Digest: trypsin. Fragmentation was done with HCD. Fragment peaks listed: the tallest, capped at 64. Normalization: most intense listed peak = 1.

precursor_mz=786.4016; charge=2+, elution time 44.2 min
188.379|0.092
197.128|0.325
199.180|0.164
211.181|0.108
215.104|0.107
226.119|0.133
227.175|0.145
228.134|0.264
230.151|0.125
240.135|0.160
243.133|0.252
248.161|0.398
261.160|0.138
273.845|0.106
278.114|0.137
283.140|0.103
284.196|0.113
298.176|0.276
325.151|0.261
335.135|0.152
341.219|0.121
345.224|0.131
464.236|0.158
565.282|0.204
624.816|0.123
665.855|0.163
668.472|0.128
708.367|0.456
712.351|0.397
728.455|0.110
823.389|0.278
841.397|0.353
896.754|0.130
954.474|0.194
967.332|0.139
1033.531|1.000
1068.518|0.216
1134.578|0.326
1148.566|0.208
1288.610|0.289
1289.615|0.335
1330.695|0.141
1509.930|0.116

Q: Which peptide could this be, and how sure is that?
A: GLIGYNLEFTTDTK
Confidence: 0.99
Next best: none in contention

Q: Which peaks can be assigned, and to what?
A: 248.161 = y2 | 464.236 = y4 | 565.282 = y5 | 712.351 = y6 | 841.397 = y7 | 954.474 = y8 | 1068.518 = y9 | 1288.610 = y11 | 284.196 = b3 | 341.219 = b4 | 230.151 = y2-18 | 823.389 = y7-18 | 335.135 = int. GYN | 1289.615 = y11+i

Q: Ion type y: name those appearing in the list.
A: y2, y4, y5, y6, y7, y8, y9 and y11.

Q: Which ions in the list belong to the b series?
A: b3 and b4.

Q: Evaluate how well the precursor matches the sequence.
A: Error +0.5 ppm vs. calculated m/z 786.4012.

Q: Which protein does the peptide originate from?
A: Large ribosomal subunit assembly factor BipA (typA, Q8KCJ5), residues 449 to 462.